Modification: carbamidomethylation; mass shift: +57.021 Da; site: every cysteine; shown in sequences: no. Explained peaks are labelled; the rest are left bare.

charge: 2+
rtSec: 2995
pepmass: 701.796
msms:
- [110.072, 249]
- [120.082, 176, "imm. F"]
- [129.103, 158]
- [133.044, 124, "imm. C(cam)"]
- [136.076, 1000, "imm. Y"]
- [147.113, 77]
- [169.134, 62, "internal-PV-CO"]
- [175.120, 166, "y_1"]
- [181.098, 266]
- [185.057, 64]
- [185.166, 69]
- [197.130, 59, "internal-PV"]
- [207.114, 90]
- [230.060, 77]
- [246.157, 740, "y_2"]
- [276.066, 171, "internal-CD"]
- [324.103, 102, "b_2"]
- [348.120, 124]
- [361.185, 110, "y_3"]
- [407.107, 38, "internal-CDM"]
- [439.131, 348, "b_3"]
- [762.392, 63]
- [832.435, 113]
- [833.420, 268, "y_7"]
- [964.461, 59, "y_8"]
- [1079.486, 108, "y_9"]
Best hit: YCDMPVFEN(+0.98)AR - confident
Modifications: deamidation on N9; Formula: C60H87N15O20S2; Theoretical neutral mass: 1401.5693 Da; Intensity explained: 72%; Species: Equus caballus; Observed mass: 1401.577 Da

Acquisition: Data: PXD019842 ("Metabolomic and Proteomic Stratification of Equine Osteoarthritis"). In terms of species, the sample is from Equus caballus. Experimental condition: material: synovial fluid; extract: ProteoMiner depleted. The digest was prepared with trypsin. The mass spectrometer was Q Exactive.